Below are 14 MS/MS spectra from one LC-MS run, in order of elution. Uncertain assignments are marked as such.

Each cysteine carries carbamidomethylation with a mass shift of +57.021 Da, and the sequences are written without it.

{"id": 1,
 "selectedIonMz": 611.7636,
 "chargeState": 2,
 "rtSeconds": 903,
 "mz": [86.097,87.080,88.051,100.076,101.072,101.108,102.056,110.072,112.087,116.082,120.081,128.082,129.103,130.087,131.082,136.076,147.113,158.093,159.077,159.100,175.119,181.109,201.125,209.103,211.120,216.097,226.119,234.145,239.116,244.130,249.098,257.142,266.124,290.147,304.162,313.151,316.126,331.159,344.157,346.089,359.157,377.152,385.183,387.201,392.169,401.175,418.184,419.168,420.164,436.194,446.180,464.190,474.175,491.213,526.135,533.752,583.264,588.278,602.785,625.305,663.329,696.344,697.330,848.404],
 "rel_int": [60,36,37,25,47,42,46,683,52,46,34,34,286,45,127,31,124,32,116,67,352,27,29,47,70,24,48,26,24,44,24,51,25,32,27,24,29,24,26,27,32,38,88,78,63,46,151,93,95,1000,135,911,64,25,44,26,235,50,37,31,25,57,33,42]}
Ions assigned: -
Sequence: not identified

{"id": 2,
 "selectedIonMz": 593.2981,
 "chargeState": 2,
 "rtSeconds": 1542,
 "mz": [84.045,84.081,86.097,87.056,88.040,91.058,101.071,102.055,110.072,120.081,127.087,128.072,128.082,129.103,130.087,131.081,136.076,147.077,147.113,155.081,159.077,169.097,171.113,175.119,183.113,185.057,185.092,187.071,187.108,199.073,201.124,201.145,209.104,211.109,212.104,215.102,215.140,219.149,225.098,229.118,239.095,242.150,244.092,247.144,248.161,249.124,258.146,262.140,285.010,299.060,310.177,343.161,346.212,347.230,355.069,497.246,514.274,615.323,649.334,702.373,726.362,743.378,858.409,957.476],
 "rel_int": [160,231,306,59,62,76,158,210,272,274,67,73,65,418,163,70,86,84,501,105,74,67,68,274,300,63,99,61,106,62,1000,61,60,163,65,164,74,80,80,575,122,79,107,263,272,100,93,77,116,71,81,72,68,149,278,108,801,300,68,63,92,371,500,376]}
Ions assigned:
84.045	imm(E-18)
87.056	imm(N)
88.040	imm(D)
101.071	imm(Q)
102.055	a1
175.119	y1
187.108	internal-VD-28
201.124	a2
211.109	b2-18
212.104	internal-PN
215.102	internal-VD
229.118	b2
244.092	internal-DQ
310.177	b3-18
343.161	internal-VDQ
497.246	y4-17
514.274	y4
615.323	y5
743.378	y6
858.409	y7
957.476	y8
Sequence: EVVDQTPNQR - 99%
Modifications: none
Cleavages seen: 6 of 9
Species: Caenorhabditis elegans
Residues the ladder does not order: E1-V2, P7-Q9

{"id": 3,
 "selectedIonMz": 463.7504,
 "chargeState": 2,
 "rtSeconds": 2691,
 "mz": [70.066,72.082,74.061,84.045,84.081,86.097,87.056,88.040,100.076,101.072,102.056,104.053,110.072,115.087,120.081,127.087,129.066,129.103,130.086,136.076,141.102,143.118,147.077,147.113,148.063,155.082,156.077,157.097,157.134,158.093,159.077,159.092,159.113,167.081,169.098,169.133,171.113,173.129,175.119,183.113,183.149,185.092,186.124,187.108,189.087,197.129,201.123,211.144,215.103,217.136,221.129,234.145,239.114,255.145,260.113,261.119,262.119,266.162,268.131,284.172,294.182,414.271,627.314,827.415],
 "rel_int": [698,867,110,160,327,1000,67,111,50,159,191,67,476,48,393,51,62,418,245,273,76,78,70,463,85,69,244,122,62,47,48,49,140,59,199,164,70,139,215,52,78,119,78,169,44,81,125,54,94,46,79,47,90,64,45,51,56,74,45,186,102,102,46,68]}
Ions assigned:
72.082	imm(V)
84.081	imm(K-17)
86.097	imm(L/I)
88.040	imm(D)
110.072	imm(H)
129.103	y1-18
130.086	y1-17
147.113	y1
159.113	a2
169.098	b2-18
187.108	b2
266.162	y2-18
284.172	y2
627.314	y5
Sequence: VSIDDIHK - 98%
Modifications: none
Cleavages seen: 4 of 7
Species: Caenorhabditis elegans
Residues the ladder does not order: V1-S2, D4-I6

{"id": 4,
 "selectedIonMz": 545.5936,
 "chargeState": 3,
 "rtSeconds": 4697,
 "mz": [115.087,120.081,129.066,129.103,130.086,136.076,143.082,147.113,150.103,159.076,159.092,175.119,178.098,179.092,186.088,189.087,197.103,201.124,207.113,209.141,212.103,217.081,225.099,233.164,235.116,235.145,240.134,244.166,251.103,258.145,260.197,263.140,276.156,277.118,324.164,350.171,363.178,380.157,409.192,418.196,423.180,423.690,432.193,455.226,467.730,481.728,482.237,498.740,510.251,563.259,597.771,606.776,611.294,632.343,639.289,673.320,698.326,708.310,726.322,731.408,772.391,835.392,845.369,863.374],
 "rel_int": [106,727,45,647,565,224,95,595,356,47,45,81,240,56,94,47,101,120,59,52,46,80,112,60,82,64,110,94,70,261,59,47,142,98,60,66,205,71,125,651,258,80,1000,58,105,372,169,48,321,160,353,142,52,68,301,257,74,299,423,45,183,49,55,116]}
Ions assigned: -
Sequence: none found

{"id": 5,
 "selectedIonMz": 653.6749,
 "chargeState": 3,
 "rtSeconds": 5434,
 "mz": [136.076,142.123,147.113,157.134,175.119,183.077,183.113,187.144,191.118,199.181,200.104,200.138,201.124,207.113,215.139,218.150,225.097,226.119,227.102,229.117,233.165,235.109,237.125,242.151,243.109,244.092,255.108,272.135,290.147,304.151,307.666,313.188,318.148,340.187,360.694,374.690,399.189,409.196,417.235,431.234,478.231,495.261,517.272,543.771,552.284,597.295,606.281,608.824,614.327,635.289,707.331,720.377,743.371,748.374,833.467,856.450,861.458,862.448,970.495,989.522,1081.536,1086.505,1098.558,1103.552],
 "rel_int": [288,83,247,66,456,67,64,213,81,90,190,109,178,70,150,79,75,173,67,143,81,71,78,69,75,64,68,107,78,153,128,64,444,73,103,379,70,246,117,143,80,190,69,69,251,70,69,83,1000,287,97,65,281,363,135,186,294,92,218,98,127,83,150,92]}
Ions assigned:
175.119	y1
226.119	internal-PQ
227.102	internal-PE
242.151	internal-IQ
243.109	internal-QN
255.108	b2-17
272.135	b2
290.147	y2
307.666	y5^2+
318.148	b5^2+
340.187	internal-PEL
374.690	b6^2+
409.196	b3
431.234	b7^2+
495.261	b8^2+
517.272	y4
543.771	b9-17^2+
552.284	b9^2+
597.295	y5-17
608.824	b10^2+
614.327	y5
635.289	b5
720.377	a6
743.371	y6
748.374	b6
833.467	a7
856.450	y7
861.458	b7
970.495	y8
989.522	b8
1081.536	y9-17
1098.558	y9
1103.552	b9
Sequence: DRHPELIQNLEPQVDR - 99%
Modifications: none
Cleavages seen: 12 of 15
Species: Caenorhabditis elegans
Residues the ladder does not order: D1-R2, P4-E5, Q13-V14

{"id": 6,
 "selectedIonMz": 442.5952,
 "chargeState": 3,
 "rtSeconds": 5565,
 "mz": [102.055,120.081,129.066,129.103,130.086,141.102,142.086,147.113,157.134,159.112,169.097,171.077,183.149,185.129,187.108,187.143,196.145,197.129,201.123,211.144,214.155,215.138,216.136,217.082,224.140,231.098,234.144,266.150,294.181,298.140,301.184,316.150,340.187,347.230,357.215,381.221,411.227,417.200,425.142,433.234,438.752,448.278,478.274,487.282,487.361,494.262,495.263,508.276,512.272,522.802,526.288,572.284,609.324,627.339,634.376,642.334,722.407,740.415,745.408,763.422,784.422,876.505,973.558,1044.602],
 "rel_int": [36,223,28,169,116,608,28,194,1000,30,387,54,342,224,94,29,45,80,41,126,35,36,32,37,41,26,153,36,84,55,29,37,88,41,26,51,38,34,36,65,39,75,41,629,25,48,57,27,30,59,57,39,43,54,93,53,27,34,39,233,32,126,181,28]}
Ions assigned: -
Sequence: no reliable match

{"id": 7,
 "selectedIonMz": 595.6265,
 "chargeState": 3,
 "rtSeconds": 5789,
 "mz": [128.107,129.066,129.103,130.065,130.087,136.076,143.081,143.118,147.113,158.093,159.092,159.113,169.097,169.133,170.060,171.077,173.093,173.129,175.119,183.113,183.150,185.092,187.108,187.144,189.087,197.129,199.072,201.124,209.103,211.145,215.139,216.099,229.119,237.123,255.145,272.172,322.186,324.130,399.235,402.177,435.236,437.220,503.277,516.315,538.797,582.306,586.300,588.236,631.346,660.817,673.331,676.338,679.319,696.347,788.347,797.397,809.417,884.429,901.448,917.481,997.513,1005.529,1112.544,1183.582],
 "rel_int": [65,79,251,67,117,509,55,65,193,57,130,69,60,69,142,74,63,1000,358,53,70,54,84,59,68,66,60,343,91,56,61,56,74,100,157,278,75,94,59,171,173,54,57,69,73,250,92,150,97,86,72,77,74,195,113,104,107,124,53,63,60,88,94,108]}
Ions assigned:
136.076	imm(Y)
158.093	y1-17
171.077	internal-ST-18
173.129	a2
175.119	y1
183.113	b2-18
189.087	internal-ST
201.124	b2
209.103	internal-HA
216.099	internal-TN
229.119	internal-DI
255.145	y2-17
272.172	y2
324.130	internal-HAD
402.177	internal-TYH
435.236	y3
582.306	y4
660.817	y11^2+
673.331	b6
679.319	y5-17
696.347	y5
797.397	y6
884.429	y7
901.448	b8
997.513	y8
1112.544	y9
1183.582	y10
Sequence: TVTYHADISTNFYPR - 99%
Modifications: none
Cleavages seen: 12 of 14
Species: Caenorhabditis elegans
Residues the ladder does not order: T1-V2, T3-Y4

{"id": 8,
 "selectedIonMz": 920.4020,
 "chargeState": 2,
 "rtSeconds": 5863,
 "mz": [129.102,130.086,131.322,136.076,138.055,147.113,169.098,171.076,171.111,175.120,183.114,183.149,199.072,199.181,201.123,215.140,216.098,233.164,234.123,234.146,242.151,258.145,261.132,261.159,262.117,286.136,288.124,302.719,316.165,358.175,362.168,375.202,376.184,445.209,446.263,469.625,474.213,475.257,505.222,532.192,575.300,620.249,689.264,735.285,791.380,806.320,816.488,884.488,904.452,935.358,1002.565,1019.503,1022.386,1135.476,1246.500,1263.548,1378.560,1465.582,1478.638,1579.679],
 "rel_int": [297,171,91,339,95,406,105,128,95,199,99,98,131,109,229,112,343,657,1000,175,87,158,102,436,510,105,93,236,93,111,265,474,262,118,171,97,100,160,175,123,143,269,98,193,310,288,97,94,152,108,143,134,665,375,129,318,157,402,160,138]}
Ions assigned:
129.102	y1-18
130.086	y1-17
147.113	y1
183.114	internal-LS-18
201.123	internal-LS
233.164	internal-FL-28
234.123	a2
242.151	internal-QI
261.159	internal-FL
262.117	b2
358.175	b3-17
375.202	b3
376.184	y3
445.209	b4-17
505.222	y4
620.249	y5
735.285	y6
806.320	y7
935.358	y8
1022.386	y9
1135.476	y10
1246.500	y11-17
1263.548	y11
1378.560	y12
1465.582	y13
Sequence: NFLSDQISEADDENDK - 99%
Modifications: none
Cleavages seen: 13 of 15
Species: Caenorhabditis elegans
Residues the ladder does not order: N1-F2, N14-D15

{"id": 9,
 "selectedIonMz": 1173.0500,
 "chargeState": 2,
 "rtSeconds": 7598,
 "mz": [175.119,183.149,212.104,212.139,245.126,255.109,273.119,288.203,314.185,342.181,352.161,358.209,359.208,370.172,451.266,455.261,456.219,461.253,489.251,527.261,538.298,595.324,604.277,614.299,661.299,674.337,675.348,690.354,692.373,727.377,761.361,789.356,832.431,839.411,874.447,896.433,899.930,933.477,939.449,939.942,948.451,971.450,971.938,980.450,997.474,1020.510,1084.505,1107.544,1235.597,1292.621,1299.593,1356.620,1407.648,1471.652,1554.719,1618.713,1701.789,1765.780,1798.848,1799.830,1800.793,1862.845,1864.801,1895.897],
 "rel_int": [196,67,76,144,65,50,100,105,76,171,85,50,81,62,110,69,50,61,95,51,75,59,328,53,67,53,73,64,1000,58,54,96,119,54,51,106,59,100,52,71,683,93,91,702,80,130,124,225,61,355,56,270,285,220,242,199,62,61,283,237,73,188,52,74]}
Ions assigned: -
Sequence: none found

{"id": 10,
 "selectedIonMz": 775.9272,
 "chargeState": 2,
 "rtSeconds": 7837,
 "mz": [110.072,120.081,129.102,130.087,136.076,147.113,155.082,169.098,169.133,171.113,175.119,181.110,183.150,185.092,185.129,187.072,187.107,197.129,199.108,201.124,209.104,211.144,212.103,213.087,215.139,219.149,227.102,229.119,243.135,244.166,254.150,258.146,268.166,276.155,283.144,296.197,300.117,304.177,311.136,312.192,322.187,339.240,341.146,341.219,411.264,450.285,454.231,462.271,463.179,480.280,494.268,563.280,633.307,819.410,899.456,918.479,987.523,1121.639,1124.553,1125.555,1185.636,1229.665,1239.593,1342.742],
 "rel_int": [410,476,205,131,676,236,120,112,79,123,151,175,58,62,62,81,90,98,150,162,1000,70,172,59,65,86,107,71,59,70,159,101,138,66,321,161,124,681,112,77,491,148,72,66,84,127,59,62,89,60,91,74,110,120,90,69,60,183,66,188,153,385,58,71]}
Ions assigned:
110.072	imm(H)
129.102	y1-18
130.087	y1-17
147.113	y1
181.110	a2
209.104	b2
258.146	y2-18
276.155	y2
304.177	b3-18
312.192	internal-IPT
322.187	b3
411.264	internal-PTLV
633.307	y5
819.410	y7
918.479	y8
1229.665	y11
1342.742	y12
Sequence: HAIPTLVSVLEDEK - 99%
Modifications: none
Cleavages seen: 7 of 13
Species: Caenorhabditis elegans
Residues the ladder does not order: H1-A2, P4-L6, S8-V9, L10-D12

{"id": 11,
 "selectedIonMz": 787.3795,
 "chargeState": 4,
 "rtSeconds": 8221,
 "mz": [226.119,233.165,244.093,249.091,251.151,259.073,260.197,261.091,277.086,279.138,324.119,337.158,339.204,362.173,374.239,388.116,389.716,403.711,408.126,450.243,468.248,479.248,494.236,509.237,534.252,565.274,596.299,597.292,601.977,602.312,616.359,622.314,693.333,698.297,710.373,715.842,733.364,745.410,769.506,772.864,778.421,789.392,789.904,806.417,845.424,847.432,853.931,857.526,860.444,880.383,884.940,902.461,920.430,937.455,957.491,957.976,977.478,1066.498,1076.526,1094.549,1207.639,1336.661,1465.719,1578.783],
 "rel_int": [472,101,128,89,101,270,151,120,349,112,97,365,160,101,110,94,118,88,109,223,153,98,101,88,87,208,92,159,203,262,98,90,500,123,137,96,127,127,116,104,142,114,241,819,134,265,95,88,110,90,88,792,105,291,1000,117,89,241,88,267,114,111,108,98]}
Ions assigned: -
Sequence: no peptide assigned

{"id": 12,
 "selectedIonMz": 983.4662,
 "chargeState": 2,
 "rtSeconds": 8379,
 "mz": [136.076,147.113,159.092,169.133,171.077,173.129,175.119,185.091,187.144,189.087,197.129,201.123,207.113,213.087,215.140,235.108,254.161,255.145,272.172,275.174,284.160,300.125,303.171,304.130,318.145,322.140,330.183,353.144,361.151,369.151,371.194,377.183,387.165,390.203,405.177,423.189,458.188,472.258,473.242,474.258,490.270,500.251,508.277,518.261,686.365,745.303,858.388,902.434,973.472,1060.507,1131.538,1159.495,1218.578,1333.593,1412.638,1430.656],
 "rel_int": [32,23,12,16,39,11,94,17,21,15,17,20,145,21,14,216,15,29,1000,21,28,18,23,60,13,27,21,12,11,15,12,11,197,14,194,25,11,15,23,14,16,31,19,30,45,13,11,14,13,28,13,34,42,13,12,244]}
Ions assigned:
159.092	imm(W)
171.077	internal-ST-18
175.119	y1
185.091	internal-PD-28
187.144	internal-TI-28
189.087	internal-ST
197.129	internal-TI-18
207.113	a2
213.087	internal-PD
215.140	internal-TI
235.108	b2
254.161	y2-18
255.145	y2-17
272.172	y2
304.130	b3-18
322.140	b3
405.177	b4-18
423.189	b4
458.188	internal-PDSAS
518.261	b5-18
686.365	y5
902.434	y7
973.472	y8
1060.507	y9
1131.538	y10
1218.578	y11
1333.593	y12
1412.638	y13-18
1430.656	y13
Sequence: SFSTIPDSASATDLWDPR - 99%
Modifications: none
Cleavages seen: 13 of 17
Species: Caenorhabditis elegans
Residues the ladder does not order: S1-F2, T12-D13, L14-D16

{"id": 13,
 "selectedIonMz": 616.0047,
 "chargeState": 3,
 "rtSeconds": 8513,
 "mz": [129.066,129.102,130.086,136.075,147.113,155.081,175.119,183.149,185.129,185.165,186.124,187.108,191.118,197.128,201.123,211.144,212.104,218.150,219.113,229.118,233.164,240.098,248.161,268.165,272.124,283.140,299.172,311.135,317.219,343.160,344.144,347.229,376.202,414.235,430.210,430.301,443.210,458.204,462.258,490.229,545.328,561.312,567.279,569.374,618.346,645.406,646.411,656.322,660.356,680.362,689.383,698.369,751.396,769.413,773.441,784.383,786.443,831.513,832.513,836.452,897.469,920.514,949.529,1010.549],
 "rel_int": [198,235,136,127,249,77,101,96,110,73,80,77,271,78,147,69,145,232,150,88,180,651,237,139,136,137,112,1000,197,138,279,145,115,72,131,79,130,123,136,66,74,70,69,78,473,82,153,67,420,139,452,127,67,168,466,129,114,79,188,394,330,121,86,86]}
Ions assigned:
129.102	y1-18
130.086	y1-17
147.113	y1
183.149	a2
211.144	b2
248.161	y2
268.165	b3
272.124	internal-GVD
343.160	internal-AGVD
347.229	y3
414.235	internal-TAQI
462.258	y4
618.346	y6
680.362	b7-18
689.383	y7
698.369	b7
751.396	b8-18
769.413	b8
836.452	y8
897.469	b9
949.529	y9
1010.549	b10
Sequence: LPGISETAQIFAGVDVTK - 99%
Modifications: none
Cleavages seen: 12 of 17
Species: Caenorhabditis elegans
Residues the ladder does not order: L1-P2, I4-T7, G13-V14

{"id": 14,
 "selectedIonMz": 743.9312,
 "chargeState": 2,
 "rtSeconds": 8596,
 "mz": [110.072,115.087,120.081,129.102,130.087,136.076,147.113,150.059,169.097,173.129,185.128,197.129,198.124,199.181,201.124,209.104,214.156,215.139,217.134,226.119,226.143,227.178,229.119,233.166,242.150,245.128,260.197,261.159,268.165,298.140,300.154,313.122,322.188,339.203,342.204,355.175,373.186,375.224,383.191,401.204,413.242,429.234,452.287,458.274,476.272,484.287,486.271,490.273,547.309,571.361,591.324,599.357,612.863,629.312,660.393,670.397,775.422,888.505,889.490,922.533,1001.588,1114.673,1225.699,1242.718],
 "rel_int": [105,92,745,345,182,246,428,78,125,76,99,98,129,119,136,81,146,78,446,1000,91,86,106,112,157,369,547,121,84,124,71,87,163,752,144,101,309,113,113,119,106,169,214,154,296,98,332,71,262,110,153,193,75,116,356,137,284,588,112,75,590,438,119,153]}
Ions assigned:
120.081	imm(F)
129.102	y1-18
130.087	y1-17
147.113	y1
185.128	internal-LA
198.124	internal-PQ-28
199.181	internal-LI-28
201.124	internal-LD-28
214.156	internal-QL-28
217.134	a2
226.119	internal-PQ
227.178	internal-LI
229.119	internal-LD
242.150	internal-QL
245.128	b2
260.197	y2
300.154	internal-DLA
322.188	y6-17^2+
339.203	internal-PQL
342.204	internal-ILD
355.175	b3-18
373.186	b3
375.224	y3
401.204	internal-DLAT
413.242	internal-LDLA
452.287	internal-PQLI
458.274	a4
476.272	y4
486.271	b4
547.309	y5
571.361	a5
599.357	b5
612.863	y11-18^2+
660.393	y6
670.397	y12^2+
775.422	y7
888.505	y8
922.533	b8-18
1001.588	y9
1114.673	y10
1225.699	y11-17
Sequence: FPQLILDLATDLK - 99%
Modifications: none
Cleavages seen: 12 of 12
Species: Caenorhabditis elegans
Residues the ladder does not order: none

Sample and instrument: Species listed for the study: Caenorhabditis elegans and Homo sapiens. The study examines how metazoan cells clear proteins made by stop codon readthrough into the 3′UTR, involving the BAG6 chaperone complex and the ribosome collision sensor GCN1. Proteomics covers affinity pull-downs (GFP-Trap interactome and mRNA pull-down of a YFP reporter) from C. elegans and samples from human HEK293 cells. The digest was prepared with trypsin. Run on Q Exactive HF, fragmented with HCD.